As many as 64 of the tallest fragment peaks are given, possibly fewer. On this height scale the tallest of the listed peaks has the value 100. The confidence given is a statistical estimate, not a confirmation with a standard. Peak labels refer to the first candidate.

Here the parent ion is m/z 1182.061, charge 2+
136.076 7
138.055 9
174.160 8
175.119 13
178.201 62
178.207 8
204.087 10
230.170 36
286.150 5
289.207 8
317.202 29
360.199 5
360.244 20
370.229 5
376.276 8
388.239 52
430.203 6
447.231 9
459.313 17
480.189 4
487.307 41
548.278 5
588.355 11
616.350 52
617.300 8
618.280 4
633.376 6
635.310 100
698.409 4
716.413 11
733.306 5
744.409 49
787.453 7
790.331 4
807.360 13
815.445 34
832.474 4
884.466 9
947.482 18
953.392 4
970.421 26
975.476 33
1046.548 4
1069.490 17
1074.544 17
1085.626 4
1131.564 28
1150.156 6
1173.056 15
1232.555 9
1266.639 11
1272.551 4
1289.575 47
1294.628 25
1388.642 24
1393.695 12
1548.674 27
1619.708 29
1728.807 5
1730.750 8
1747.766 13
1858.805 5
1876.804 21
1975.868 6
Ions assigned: {"175.12": "y1 +R", "360.20": "y3 +GQ", "447.23": "y4 +S", "548.28": "y5 +T", "635.31": "y6 +S", "807.36": "y8 +GD", "970.42": "y9 +Y", "1069.49": "y10 +V", "1232.56": "y11 +Y", "1289.58": "y12 +G", "1388.64": "y13 +V", "1548.67": "y14 +C[Carbamidomethyl]", "1619.71": "y15 +A", "1747.77": "y16 +Q", "1876.80": "y17 +E", "1975.87": "y18 +V", "317.20": "b1 +[TMT6plex]-S", "388.24": "b2 +A", "487.31": "b3 +V", "616.35": "b4 +E", "744.41": "b5 +Q", "815.45": "b6 +A", "975.48": "b7 +C[Carbamidomethyl]", "1074.54": "b8 +V", "1131.56": "b9 +G", "1294.63": "b10 +Y", "1393.70": "b11 +V", "1728.81": "b14 +YGD", "286.15": "y2-NH3", "430.20": "y4-NH3", "617.30": "y6-H2O", "618.28": "y6-NH3", "733.31": "y7-NH3", "790.33": "y8-NH3", "953.39": "y9-NH3", "1272.55": "y12-NH3", "1730.75": "y16-NH3", "1858.81": "y17-H2O", "370.23": "b2-H2O", "289.21": "a1", "360.24": "a2", "459.31": "a3", "588.36": "a4", "716.41": "a5", "787.45": "a6", "947.48": "a7", "1046.55": "a8", "1266.64": "a10", "1173.06": "precursor-H2O 2+", "480.19": "int. C[Carbamidomethyl]VGY", "136.08": "imm. Y", "230.17": "intact tag"}
Putative IDs:
1. [TMT6plex]-SAVEQAC[Carbamidomethyl]VGYVYGDSTSGQR (confidence 99%)
Mods: a TMT 6/10/11-plex tag on the N-terminus and carbamidomethylation on C7; Specificity: one end was not made by the enzyme; Order taken from the database: G13-D14, G18-Q19

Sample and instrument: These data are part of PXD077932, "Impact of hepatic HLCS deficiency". The sample was taken from Mus musculus. Experimental condition: run type: fraction series; material: liver; genotype: Hlcs floxed; time: 24 h fasted; tmt mix: eGFP-injected control and iCre-injected Hlcs liver knockout; fraction: 19. Protease used: trypsin. Instrument: Orbitrap Fusion Lumos; fragmentation: HCD.